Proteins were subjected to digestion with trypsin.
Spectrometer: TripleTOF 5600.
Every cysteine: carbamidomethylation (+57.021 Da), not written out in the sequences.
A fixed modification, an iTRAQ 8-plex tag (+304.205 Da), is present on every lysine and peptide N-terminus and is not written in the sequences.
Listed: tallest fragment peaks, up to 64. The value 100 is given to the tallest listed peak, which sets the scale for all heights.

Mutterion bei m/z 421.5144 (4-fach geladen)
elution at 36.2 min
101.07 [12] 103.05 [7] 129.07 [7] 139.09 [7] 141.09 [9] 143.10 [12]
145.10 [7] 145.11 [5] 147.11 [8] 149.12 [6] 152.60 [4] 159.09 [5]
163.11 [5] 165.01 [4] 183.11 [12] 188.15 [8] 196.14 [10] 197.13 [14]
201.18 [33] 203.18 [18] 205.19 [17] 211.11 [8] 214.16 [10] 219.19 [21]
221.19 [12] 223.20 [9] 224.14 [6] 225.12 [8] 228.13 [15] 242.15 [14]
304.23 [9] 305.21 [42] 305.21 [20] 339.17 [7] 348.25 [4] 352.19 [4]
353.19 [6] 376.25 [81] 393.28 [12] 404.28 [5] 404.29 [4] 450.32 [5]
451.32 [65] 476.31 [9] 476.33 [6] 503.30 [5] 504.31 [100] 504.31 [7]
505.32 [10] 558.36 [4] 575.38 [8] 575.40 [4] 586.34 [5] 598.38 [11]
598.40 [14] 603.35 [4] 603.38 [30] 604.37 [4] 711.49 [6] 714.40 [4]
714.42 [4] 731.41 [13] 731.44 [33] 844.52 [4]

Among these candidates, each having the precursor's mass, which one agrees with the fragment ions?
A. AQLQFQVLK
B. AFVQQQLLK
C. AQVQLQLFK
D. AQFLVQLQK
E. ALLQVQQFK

C

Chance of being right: 99%
Fragment ions:
- y1+, 451.32
- y2+, 598.38
- b1+, 376.25
- b2+, 504.31
- b3+, 603.38
- b4+, 731.44
- b5+, 844.52
- b3-NH3+, 586.34
- b4-NH3+, 714.42
- a2+, 476.31
- a3+, 575.38
- int. QL-CO, 214.16
- int. QV, 228.13
- int. QL, 242.15
- imm(Q), 101.07
- whole tag, 305.21